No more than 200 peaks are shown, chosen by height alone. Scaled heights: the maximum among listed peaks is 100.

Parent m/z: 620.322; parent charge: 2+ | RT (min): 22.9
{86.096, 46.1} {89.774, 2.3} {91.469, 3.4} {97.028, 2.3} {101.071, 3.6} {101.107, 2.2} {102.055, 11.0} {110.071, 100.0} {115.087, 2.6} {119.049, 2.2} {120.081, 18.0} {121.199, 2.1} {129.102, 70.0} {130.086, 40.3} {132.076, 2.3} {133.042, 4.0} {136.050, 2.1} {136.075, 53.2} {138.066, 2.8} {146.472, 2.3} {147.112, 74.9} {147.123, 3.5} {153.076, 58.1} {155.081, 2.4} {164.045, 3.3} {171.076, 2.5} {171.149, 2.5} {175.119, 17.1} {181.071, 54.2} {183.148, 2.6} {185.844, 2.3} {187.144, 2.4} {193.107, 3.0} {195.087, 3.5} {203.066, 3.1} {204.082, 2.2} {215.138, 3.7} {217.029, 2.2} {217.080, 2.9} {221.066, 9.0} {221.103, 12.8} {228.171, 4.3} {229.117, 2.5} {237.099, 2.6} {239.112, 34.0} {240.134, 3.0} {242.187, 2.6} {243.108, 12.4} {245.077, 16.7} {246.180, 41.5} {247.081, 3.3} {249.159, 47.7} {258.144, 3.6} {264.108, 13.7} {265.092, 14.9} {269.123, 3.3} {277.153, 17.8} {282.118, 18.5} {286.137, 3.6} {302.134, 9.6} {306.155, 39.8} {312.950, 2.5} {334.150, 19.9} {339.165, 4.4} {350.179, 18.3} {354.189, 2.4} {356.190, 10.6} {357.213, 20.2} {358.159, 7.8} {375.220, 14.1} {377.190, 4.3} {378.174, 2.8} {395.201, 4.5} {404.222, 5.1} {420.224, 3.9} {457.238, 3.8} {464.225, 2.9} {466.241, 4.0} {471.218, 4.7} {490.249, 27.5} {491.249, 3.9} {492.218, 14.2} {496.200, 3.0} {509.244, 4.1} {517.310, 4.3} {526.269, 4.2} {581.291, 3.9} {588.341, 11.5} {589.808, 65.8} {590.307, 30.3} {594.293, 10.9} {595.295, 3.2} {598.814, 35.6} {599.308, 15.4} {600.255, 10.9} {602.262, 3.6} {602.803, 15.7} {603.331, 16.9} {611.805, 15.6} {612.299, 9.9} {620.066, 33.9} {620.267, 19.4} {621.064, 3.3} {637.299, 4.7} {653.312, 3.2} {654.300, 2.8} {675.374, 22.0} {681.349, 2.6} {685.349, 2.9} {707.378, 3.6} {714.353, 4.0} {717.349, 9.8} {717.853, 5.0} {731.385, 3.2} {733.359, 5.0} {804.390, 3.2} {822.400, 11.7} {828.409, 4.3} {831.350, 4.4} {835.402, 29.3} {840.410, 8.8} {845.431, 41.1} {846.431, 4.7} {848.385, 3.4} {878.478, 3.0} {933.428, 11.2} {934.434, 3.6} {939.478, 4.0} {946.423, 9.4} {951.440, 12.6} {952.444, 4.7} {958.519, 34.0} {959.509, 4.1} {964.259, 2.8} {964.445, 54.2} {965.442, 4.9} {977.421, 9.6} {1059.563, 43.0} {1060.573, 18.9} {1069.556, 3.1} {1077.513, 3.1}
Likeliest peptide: [Carbamyl]-HTLNQIDEVK
Estimated confidence: 90%
PTMs: carbamylation on the N-terminus; Chemical formula: C52H86N16O19; Cleavages seen: 9 of 9; Protein match: Alpha-2-HS-glycoprotein (AHSG, P02765); Residues: 58-67
Explained peaks:
immonium L/I 86.096
immonium Q 101.071
immonium K 101.107
immonium E 102.055
immonium H 110.071
y1-H2O 129.102
y1-NH3 130.086
y1 147.112
a1 153.076
b1 181.071
internal TL-CO 187.144
internal TL 215.138
internal DE-CO 217.080
y2-H2O 228.171
internal ID 229.117
internal NQ 243.108
internal DE 245.077
y2 246.180
b2-H2O 264.108
b2 282.118
internal LNQ 356.190
y3-H2O 357.213
internal IDE 358.159
y3 375.220
b3-H2O 377.190
b3 395.201
internal TLNQ 457.238
internal NQID 471.218
y4 490.249
y4 13C 491.249
b4-NH3 492.218
b4 509.244
y5 603.331
precursor-NH3²⁺ 611.805
b5 637.299
y6 731.385
b6-NH3 733.359
y7-NH3 828.409
y7 845.431
y7 13C 846.431
b7-NH3 848.385
y8 958.519
b8-NH3 977.421
y9 1059.563
y9 13C 1060.573

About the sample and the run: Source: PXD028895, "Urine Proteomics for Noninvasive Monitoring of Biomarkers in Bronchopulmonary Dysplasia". Species: Homo sapiens. The sample: material: urine; time: within 72 hours of birth; extract: MStern Blotting tryptic digest. Protease: trypsin. The instrument was Q Exactive, and the fragmentation method was HCD.